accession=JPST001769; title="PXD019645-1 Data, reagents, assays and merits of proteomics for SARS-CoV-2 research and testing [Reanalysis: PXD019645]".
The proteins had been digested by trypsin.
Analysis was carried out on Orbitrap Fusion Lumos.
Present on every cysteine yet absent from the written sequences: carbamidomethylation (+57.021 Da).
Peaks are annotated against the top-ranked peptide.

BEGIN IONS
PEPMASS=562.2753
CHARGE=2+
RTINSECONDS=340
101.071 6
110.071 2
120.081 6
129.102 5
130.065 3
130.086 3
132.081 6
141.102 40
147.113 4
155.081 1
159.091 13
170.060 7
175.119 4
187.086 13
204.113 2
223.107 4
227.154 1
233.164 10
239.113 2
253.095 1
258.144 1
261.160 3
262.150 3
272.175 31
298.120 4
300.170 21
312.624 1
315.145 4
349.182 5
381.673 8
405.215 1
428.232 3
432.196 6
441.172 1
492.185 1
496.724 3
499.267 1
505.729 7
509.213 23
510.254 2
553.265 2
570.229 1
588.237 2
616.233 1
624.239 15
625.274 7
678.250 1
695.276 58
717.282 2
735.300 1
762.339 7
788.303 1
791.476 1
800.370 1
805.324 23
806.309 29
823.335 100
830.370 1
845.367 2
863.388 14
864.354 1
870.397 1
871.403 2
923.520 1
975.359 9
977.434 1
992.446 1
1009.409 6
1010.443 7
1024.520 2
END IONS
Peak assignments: 863.388 -> y7, 233.164 -> a2, 381.673 -> y6^2+, 762.339 -> y6, 505.729 -> y8^2+, 625.274 -> y5, 432.196 -> y7^2+, 120.081 -> immonium F, 129.102 -> y1-18, 147.113 -> y1, 261.160 -> b2, 130.086 -> y1-17, 496.724 -> y8-18^2+, 110.071 -> immonium H, 510.254 -> y4, 553.265 -> p-18^2+, 992.446 -> y8-18, 258.144 -> y2-18, 405.215 -> y3-18, 977.434 -> b8, 499.267 -> b4
Possible identities: {"IFTHDSFEK": "99%"}
Matched intensity: 17%
Bond coverage: 6 of 8
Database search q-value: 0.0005
Measured neutral mass: 1122.536 Da